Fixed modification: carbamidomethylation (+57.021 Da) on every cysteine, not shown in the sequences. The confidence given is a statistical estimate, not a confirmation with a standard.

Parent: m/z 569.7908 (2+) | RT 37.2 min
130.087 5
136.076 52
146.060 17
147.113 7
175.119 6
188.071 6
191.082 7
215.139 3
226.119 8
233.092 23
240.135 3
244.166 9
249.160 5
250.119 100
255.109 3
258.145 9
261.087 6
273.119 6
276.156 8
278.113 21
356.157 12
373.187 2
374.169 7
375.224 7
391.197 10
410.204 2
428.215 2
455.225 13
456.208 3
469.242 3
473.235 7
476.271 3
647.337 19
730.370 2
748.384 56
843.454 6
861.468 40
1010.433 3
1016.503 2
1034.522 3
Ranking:
* NYITGNTVEK, probability 0.99
PTMs: none; Molecular formula: C49H79N13O18; Intensity explained: 74%; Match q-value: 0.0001; Protein: Elongation factor P (KK1_033778, A0A151RQD8); Observed mass: 1137.567 Da
Annotation: 130.087 = y1-17, 136.076 = imm Y, 147.113 = y1, 215.139 = internal IT, 250.119 = a2, 255.109 = internal TGN-18, 258.145 = y2-18, 261.087 = b2-17, 273.119 = internal TGN, 276.156 = y2, 278.113 = b2, 373.187 = b3-18, 374.169 = b3-17, 375.224 = y3, 391.197 = b3, 476.271 = y4, 647.337 = y6, 730.370 = y7-18, 748.384 = y7, 843.454 = y8-18, 861.468 = y8

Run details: organism=Cajanus cajan. For digestion, trypsin was used. Acquired on Q Exactive HF.